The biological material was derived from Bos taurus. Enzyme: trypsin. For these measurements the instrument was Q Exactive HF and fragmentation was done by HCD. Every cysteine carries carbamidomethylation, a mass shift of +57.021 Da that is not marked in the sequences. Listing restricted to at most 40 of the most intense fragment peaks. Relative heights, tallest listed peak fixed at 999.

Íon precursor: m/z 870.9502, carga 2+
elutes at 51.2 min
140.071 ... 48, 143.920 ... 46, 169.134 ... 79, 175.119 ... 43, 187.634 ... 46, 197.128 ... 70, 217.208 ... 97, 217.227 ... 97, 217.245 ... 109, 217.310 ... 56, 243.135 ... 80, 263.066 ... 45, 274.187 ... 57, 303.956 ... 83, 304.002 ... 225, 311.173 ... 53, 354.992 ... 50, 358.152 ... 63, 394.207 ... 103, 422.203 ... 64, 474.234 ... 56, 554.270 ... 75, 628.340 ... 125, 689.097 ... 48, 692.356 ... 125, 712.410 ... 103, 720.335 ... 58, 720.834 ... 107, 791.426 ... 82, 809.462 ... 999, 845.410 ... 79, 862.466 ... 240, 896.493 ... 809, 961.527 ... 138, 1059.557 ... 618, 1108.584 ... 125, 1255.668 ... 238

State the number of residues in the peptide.
Residue count: 17.

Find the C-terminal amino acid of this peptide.
Arginine, R.

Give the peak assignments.
y1 +R at 175.119; y2 +V at 274.187; y7 at 712.410; y8 +P at 809.462; y9 +S at 896.493; y10 +Y at 1059.557; y12 +PV at 1255.668; y12^2 at 628.340; b2 +LE at 243.135; b8 at 845.410; internal-PV-CO at 169.134; internal-PV at 197.128; internal-GGPV at 311.173; internal-PPAQ at 394.207

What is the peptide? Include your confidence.
LEEGGPVYSPPAQAAVR [99%]

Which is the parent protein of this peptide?
Mitochondrial proton/calcium exchanger protein (LETM1, Q0VCA3), residues 120 to 136.

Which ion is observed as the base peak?
The peak at m/z 809.462 comes from y8, that is, the last 8 residues (PPAQAAVR), charge 1+.